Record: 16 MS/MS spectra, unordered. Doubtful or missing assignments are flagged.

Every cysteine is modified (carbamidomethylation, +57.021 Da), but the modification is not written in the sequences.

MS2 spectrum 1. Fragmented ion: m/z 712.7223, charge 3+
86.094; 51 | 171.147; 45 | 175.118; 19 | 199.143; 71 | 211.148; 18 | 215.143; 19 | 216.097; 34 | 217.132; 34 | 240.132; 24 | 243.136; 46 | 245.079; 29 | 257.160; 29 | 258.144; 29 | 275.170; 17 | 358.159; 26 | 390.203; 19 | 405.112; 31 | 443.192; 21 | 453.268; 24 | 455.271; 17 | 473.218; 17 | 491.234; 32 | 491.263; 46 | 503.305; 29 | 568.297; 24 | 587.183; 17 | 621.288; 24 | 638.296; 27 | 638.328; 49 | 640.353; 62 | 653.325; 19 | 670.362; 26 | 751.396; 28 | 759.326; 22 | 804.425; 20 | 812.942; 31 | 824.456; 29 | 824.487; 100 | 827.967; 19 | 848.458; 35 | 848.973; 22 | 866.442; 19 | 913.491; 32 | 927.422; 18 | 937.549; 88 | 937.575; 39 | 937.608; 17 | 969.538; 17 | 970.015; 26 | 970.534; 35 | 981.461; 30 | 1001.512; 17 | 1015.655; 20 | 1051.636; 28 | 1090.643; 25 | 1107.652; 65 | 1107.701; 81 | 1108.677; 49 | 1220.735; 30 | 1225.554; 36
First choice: VVIEACDELGIILAHTNLR
Estimated confidence: 99%
Peak annotations: imm. L/I (86.09), a2 (171.15), y1 (175.12), b2 (199.14), internal DEL (358.16), y5 (640.35), y14-NH3^2 (804.43), y14^2 (812.94), y7 (824.49), y15^2 (848.46), y8 (937.55), y10-NH3 (1090.64), y10 (1107.65), y11 (1220.74)

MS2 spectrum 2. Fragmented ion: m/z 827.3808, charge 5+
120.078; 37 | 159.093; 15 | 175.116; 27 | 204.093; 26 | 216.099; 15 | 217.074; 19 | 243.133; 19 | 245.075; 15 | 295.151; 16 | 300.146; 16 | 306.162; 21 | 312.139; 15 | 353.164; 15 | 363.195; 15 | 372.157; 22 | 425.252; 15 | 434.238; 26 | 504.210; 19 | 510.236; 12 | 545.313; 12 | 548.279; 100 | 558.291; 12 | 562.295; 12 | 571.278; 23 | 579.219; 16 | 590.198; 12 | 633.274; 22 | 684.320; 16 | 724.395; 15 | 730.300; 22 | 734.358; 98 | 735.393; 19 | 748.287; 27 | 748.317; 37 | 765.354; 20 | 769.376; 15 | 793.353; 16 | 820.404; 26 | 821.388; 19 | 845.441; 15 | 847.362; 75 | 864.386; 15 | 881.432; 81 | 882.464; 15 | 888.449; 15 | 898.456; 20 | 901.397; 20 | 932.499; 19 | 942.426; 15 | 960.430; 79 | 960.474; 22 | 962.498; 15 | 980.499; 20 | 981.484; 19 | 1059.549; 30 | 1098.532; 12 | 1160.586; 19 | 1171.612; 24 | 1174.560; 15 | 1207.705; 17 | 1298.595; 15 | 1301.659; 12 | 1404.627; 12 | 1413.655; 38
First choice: YGSSHTDVIVTEDENTAEFFLQHVDSACVFWNASTR
Estimated confidence: 90%
Peak annotations: imm. F (120.08), imm. W (159.09), y1 (175.12), internal NT (216.10), internal ED (245.08), y3 (363.20), y4 (434.24), y5 (548.28), b6 (633.27), y6 (734.36), b7 (748.29), b8 (847.36), y7-NH3 (864.39), y7 (881.43), b17-H2O^2 (901.40), b9-H2O (942.43), b9 (960.43), y8-H2O (962.50), y8 (980.50), y11 (1298.60), b13 (1404.63), y24-H2O^2 (1413.66)

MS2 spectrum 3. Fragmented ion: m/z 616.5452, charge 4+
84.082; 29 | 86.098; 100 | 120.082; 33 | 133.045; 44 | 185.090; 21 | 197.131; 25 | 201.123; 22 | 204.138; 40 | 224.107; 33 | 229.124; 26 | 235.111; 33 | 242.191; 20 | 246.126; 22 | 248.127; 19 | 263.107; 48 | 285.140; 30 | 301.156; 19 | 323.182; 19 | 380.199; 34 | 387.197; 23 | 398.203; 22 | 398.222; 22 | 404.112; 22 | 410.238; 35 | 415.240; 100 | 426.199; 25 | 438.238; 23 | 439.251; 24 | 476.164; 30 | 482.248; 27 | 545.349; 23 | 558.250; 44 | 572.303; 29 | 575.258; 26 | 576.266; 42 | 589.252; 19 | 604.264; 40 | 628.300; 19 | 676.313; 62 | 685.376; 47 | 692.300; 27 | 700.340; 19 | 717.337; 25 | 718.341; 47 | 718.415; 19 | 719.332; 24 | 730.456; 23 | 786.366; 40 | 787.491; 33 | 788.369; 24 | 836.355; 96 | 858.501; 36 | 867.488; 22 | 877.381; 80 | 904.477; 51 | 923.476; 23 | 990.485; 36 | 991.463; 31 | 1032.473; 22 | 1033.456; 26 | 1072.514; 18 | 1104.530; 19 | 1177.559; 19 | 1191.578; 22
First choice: KCEWLCLLSPSGPVCTCPNGK
Estimated confidence: 90%
Peak annotations: imm. K-NH3 (84.08), imm. L/I (86.10), imm. C(cam) (133.05), y2 (204.14), y3-NH3 (301.16), y4-NH3 (398.20), y4 (415.24), internal PSGPV (438.24), internal CEW (476.16), y5-NH3 (558.25), y5 (575.26), a4 (576.27), internal CEWL (589.25), b4 (604.26), y12-H2O^2 (628.30), y6 (676.31), b5 (717.34), y7 (836.36), b6 (877.38), b7 (990.49), y9 (1032.47)

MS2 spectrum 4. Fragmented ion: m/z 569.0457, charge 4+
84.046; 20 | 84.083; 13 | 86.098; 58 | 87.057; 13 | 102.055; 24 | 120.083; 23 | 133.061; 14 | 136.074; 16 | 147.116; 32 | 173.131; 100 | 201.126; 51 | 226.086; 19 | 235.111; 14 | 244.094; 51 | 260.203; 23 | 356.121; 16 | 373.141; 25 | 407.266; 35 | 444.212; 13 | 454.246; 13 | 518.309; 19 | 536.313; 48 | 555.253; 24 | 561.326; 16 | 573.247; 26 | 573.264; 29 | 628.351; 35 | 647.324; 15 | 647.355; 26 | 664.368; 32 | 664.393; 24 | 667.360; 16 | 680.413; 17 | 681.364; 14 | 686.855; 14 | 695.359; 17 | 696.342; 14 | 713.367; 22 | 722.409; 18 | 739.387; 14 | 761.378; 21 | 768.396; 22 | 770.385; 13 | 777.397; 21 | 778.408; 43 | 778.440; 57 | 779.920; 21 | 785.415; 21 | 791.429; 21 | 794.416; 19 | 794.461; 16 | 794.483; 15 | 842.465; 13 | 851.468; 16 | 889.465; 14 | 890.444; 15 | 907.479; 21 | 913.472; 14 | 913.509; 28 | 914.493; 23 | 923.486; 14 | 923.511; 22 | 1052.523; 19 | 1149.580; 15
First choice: SLDQEIARPLENENQEFLK
Estimated confidence: 99%
Peak annotations: imm. E-H2O (84.05), imm. L/I (86.10), imm. E (102.06), imm. F (120.08), a2 (173.13), b2 (201.13), y3 (407.27), b4 (444.21), y4 (536.31), b5 (573.25), y5 (664.37), y6-NH3 (761.38), y6 (778.41), y13-H2O^2 (785.42), y13^2 (794.42), b8 (913.47)

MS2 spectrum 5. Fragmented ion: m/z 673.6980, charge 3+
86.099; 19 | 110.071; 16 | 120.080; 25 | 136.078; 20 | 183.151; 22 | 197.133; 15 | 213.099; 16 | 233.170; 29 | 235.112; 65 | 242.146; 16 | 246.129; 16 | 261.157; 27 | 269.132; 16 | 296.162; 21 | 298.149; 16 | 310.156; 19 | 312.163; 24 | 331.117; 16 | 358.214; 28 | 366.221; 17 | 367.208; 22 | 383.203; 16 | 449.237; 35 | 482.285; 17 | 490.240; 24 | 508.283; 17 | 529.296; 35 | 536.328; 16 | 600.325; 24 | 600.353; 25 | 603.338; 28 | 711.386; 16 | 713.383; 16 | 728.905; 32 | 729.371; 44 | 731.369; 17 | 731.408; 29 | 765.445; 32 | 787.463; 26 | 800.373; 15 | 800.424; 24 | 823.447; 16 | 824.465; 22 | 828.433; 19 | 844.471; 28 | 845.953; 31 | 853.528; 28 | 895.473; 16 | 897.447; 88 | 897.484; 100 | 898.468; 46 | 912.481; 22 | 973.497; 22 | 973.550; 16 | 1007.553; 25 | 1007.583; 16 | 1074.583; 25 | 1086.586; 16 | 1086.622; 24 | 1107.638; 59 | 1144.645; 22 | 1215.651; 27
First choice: QLAALGQTEPLPAEAPWAR
Estimated confidence: 90%
Peak annotations: imm. L/I (86.10), b2 (242.15), b3-NH3 (296.16), y8^2 (449.24), y4 (529.30), b6-H2O (536.33), y5 (600.33), y6 (729.37), y8 (897.45), b9 (912.48)

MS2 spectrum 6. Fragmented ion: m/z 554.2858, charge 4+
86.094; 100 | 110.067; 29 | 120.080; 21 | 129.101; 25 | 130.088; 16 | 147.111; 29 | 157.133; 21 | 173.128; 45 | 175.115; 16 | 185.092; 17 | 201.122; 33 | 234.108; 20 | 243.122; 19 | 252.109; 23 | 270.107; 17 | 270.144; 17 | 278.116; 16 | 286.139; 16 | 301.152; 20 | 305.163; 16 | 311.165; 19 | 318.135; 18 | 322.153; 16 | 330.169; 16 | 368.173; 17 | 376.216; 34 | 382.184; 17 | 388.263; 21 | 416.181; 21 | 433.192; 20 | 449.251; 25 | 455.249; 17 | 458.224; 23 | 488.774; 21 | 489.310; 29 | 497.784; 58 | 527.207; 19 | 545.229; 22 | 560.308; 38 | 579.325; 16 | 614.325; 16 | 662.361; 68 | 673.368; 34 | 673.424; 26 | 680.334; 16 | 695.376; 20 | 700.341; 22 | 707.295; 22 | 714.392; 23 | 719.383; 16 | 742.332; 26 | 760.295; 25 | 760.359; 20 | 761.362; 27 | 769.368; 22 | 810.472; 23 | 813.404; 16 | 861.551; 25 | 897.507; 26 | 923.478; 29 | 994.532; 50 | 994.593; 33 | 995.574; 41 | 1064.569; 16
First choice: SGTTSESGALSLEPSHIGDLQK
Estimated confidence: 90%
Peak annotations: imm. L/I (86.09), y1-NH3 (130.09), y1 (147.11), internal TSE (318.14), internal PSH (322.15), internal SLE (330.17), y3 (388.26), b5-H2O (416.18), y8^2 (449.25), y9-H2O^2 (488.77), y9^2 (497.78), b6-H2O (545.23), y5 (560.31), y12^2 (662.36), b8 (707.30), y7 (810.47), y8 (897.51), y9 (994.53)

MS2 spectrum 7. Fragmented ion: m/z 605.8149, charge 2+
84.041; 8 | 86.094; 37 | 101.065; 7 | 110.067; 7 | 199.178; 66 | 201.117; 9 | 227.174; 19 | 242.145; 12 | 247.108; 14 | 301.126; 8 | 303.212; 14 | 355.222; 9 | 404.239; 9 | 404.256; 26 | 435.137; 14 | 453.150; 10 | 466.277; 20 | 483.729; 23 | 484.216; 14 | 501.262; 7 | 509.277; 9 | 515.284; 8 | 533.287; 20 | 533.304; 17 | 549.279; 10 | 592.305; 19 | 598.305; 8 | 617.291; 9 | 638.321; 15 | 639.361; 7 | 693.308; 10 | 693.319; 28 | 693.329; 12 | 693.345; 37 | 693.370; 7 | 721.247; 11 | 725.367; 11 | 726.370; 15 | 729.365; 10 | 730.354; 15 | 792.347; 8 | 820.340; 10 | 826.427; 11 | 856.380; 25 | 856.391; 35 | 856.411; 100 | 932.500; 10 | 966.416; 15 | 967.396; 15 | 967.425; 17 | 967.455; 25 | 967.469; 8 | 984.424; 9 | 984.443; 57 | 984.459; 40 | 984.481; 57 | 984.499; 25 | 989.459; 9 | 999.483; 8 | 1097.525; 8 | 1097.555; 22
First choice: LLQYCETGVK
Estimated confidence: 99%
Peak annotations: imm. L/I (86.09), a2 (199.18), b2 (227.17), y4 (404.26), y8-H2O^2 (483.73), y8-NH3^2 (484.22), b4-NH3 (501.26), y5-H2O (515.28), y5 (533.29), y9^2 (549.28), y6 (693.32), y7 (856.39), y8-H2O (966.42), y8-NH3 (967.43), y8 (984.44), y9 (1097.53)

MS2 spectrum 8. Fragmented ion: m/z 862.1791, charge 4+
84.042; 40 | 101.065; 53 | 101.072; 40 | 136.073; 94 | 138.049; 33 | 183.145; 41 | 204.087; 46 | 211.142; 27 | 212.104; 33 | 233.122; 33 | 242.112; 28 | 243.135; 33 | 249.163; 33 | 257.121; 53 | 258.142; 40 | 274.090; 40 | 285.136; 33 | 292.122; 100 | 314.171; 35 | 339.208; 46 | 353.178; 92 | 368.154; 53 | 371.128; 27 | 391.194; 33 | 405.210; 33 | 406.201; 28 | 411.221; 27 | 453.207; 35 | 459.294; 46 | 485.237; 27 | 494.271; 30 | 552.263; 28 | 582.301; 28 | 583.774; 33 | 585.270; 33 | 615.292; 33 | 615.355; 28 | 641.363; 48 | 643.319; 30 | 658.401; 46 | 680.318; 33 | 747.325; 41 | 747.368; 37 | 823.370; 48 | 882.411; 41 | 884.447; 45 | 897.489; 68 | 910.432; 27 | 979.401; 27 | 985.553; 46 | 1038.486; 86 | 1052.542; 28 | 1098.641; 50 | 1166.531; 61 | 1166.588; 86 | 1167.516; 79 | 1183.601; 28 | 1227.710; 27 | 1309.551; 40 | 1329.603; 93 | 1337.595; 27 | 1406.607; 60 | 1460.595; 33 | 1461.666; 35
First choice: (pyro)-QLQEQHYQQYMQQLYQVQLAQQQAALQK
Estimated confidence: 90%
Peak annotations: imm. Q (101.07), y2-NH3 (258.14), b3 (353.18), y4 (459.29), b9^2 (583.77), y6-NH3 (641.36), y6 (658.40), y8-NH3 (897.49), b7 (910.43), y9 (985.55), b8 (1038.49), y10 (1098.64), b9 (1166.53), b10 (1329.60)

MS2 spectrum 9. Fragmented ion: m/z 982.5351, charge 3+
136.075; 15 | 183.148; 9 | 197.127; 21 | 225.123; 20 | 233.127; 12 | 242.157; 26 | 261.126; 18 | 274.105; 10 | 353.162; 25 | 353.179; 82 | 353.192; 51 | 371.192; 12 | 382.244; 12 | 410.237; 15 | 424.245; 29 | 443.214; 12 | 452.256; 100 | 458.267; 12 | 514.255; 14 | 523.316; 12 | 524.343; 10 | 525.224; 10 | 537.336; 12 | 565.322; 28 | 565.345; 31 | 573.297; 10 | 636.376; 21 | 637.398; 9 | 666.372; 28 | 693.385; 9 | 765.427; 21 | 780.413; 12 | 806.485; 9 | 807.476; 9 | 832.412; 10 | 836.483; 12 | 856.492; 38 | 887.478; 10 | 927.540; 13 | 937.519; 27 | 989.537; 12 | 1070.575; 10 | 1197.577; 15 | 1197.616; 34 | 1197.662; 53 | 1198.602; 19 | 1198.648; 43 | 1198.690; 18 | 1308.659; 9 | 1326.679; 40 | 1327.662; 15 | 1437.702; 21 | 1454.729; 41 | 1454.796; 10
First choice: (pyro)-QLQVLAGIYPIAQIQEPYTAVGYLASR
Estimated confidence: 90%
Peak annotations: imm. Y (136.08), a2 (197.13), b2 (225.12), internal YP (261.13), b3 (353.18), internal IQE (371.19), b4 (452.26), b5 (565.35), b6 (636.38), y6 (666.37), b7 (693.39), y7 (765.43), b8 (806.49), y8 (836.48), y9 (937.52), y19^2 (1070.58), y11 (1197.62), y12-H2O (1308.66), y12 (1326.68), y13-NH3 (1437.70), y13 (1454.73)

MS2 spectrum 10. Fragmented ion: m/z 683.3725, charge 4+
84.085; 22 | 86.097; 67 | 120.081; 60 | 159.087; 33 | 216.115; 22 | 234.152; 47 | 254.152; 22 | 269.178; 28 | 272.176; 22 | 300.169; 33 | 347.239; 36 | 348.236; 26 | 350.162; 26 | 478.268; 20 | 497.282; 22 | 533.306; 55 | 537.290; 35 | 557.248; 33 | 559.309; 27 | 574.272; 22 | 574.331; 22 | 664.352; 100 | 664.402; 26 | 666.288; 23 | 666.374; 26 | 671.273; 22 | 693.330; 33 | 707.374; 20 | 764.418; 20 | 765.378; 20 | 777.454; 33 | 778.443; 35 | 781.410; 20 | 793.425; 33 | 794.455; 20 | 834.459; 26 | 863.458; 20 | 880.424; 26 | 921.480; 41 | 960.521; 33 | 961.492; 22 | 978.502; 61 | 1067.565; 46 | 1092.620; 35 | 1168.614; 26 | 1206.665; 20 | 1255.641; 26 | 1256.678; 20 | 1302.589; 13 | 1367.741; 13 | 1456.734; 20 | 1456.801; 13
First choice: KYSVWIGGSILASLSTFQQMWISK
Estimated confidence: 60%
Peak annotations: imm. L/I (86.10), imm. F (120.08), b4 (478.27), y4 (533.31), b10-H2O^2 (537.29), b5 (664.35), b7 (834.46), b9-NH3 (961.49), b9 (978.50)

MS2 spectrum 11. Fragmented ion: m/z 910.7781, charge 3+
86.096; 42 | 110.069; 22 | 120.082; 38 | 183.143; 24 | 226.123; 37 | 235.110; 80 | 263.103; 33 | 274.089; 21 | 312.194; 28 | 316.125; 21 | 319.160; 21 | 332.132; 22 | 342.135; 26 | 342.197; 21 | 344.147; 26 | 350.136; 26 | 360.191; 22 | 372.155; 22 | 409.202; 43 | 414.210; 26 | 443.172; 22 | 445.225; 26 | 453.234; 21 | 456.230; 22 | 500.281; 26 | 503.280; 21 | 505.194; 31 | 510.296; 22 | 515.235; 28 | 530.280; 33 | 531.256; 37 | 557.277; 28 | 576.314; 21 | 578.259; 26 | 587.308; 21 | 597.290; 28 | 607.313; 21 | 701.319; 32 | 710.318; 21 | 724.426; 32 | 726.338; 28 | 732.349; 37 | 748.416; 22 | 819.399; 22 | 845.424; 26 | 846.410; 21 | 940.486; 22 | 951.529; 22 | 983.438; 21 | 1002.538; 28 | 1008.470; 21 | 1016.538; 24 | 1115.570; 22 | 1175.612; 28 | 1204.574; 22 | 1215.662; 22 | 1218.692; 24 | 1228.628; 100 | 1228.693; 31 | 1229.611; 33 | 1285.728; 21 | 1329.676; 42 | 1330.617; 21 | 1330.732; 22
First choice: DFSLDLEADGQPLTPDEYLTYSLK
Estimated confidence: 90%
Peak annotations: imm. L/I (86.10), imm. F (120.08), a2 (235.11), b2 (263.10), internal PLT (312.19), b3-H2O (332.13), internal PDE (342.14), b3 (350.14), internal ADGQ (372.16), internal PDEY (505.19), y4 (510.30), y9-H2O^2 (557.28), b5 (578.26), y6 (724.43), y8 (1016.54), y10 (1228.63), y11 (1329.68)

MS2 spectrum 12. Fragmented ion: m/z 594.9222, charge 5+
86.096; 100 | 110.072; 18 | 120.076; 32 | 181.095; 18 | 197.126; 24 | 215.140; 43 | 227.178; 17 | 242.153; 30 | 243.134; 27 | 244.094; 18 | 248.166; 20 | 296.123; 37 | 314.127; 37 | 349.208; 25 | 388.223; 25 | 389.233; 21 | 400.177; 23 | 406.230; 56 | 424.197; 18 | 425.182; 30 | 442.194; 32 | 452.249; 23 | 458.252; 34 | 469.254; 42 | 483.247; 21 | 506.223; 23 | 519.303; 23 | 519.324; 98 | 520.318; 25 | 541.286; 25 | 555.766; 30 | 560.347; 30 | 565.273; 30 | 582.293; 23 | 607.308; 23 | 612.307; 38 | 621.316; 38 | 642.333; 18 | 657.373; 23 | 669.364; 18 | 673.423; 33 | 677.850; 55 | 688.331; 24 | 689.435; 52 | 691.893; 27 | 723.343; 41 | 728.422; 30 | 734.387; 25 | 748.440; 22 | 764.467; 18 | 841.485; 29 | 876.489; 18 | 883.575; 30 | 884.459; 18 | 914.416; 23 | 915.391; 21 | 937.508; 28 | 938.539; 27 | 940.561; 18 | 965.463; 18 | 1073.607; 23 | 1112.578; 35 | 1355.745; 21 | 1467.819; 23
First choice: EIDKNDHLYILLSTLEPTDAGILGTTK
Estimated confidence: 90%
Peak annotations: imm. L/I (86.10), imm. H (110.07), a2 (215.14), b2 (243.13), internal DAG (244.09), y3 (349.21), y4-H2O (388.22), y4 (406.23), internal PTDAG (442.19), b8^2 (483.25), y5 (519.32), b9-H2O^2 (555.77), b5-H2O (582.29), b10-H2O^2 (612.31), b10^2 (621.32), b11^2 (677.85), b12^2 (734.39), b8 (965.46), y25-H2O^2 (1355.75)

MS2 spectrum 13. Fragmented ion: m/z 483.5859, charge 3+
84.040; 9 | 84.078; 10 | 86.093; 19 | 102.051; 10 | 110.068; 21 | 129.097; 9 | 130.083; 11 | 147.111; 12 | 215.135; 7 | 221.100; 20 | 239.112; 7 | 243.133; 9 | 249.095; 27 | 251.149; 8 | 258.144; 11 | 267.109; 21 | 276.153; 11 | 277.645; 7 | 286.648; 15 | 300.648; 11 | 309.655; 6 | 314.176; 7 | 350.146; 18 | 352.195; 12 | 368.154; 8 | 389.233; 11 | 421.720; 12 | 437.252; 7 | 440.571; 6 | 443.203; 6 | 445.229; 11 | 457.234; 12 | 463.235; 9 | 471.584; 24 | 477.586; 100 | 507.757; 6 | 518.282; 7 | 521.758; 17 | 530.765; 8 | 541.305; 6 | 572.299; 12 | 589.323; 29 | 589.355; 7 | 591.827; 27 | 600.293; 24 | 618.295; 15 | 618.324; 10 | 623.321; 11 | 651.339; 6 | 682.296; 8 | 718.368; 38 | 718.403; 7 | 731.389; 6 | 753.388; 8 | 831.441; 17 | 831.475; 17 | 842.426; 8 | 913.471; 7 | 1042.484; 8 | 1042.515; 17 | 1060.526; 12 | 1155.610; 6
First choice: EKLENDIAEIM(ox)K
Estimated confidence: 90%
Peak annotations: y1 (147.11), b2 (258.14), y6-NH3^2 (352.20), b7^2 (421.72), y11^3 (440.57), b8^2 (457.23), p-H2O^3 (477.59), b9^2 (521.76), y11-H2O^2 (651.34), b7 (842.43), b8 (913.47), b9 (1042.52), b10 (1155.61)

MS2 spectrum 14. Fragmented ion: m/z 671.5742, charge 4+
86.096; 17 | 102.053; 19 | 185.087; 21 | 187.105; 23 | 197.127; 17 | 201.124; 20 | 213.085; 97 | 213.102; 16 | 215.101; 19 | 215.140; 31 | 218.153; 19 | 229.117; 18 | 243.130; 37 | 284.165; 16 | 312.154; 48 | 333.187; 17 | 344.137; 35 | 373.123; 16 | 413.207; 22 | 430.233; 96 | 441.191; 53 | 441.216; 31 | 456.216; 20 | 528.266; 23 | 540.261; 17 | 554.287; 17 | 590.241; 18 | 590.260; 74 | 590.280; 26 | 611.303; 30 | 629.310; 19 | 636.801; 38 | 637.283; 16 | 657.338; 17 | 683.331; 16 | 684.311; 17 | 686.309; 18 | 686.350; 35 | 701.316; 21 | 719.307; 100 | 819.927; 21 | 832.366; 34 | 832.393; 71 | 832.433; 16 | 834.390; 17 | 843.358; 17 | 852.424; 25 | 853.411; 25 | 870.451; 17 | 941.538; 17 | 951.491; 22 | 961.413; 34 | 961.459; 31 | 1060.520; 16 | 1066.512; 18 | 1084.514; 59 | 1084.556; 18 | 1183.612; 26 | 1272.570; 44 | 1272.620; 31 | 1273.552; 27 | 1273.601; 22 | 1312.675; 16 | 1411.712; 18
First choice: LEGDLTGPSVDVEVPDVELECPDAK
Estimated confidence: 90%
Peak annotations: imm. L/I (86.10), imm. E (102.05), internal VP (197.13), y2-NH3 (201.12), internal PD (213.09), internal VD (215.10), a2 (215.14), y2 (218.15), internal DL (229.12), b2 (243.13), internal VPD (312.15), y4-NH3 (413.21), y4 (430.23), b5 (528.27), y5 (590.26), b6-H2O (611.30), b6 (629.31), y11^2 (636.80), y6 (719.31), y7 (832.39), b9-H2O (852.42), b10-H2O (951.49), y8 (961.41), b11-H2O (1066.51), b11 (1084.51), y11 (1272.57), b14 (1411.71)

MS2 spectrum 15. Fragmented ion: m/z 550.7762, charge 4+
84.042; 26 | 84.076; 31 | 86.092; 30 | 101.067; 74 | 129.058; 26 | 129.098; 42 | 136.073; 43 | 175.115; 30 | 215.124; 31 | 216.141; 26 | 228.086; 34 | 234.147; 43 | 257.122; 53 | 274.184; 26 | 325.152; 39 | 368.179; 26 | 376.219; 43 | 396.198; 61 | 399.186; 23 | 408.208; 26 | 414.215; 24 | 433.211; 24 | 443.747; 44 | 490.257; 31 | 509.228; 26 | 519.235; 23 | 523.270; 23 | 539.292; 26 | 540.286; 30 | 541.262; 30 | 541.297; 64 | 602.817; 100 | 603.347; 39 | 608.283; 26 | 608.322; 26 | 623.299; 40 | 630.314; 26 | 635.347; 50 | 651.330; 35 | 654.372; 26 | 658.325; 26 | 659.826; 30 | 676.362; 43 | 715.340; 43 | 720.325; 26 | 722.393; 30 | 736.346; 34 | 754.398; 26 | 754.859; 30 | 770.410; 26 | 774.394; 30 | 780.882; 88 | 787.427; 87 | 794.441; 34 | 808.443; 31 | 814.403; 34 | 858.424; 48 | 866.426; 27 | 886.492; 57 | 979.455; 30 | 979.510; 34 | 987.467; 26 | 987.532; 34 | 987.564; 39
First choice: GAQVNAVNQNGCTPLHYAASK
Estimated confidence: 90%
Peak annotations: imm. Y (136.07), y2-H2O (216.14), y2 (234.15), b3 (257.12), y4 (376.22), internal LHY (414.22), y8^2 (443.75), b6-H2O (523.27), y5 (539.29), b6 (541.26), y6-H2O (658.33), y12^2 (659.83), y6 (676.36), y13-NH3^2 (715.34), b8 (754.40), y14^2 (780.88), y8 (886.49), b10-NH3 (979.46), y9 (987.53)

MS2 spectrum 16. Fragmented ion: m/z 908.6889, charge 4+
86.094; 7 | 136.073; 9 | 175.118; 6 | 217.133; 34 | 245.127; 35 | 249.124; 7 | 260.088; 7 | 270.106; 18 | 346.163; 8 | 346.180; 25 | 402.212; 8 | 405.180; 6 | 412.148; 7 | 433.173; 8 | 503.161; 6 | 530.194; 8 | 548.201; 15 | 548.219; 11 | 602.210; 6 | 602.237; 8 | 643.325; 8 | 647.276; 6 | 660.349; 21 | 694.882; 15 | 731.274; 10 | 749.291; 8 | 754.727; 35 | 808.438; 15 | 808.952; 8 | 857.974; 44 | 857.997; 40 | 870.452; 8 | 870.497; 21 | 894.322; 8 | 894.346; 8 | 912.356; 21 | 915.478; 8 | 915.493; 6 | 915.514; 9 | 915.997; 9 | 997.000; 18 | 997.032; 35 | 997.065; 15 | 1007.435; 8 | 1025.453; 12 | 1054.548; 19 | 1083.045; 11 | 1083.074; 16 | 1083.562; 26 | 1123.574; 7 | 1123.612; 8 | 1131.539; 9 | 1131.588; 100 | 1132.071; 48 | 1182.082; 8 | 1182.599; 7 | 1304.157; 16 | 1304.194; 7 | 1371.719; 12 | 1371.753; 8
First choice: DGSCTVEYIPFTPGDYDVNITFGGRPIPGSPFR
Estimated confidence: 99%
Peak annotations: imm. L/I (86.09), imm. Y (136.07), y1 (175.12), y4-NH3^2 (245.13), internal FT (249.12), b3 (260.09), internal PFT (346.18), y3-NH3 (402.21), internal PGDY (433.17), b5-H2O (503.16), internal PGDYD (548.20), b6-H2O (602.24), y6-NH3 (643.33), internal PGDYDV (647.28), y6 (660.35), y13^2 (694.88), b7-H2O (731.27), b7 (749.29), y21^3 (754.73), y15^2 (808.44), y16^2 (857.97), y8 (870.50), b8-H2O (894.32), b8 (912.36), y17^2 (915.49), y17^2 isotope (916.00), y18^2 (997.03), b9-H2O (1007.44), y19^2 (1054.55), y20^2 (1083.05), y11-NH3 (1123.61), y21^2 (1131.59), y22^2 (1182.08), y24^2 (1304.16), y13-NH3 (1371.72)

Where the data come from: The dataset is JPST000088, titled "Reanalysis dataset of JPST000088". Organism(s): Homo sapiens. Proteins were digested with trypsin. Instrument used: TripleTOF 5600.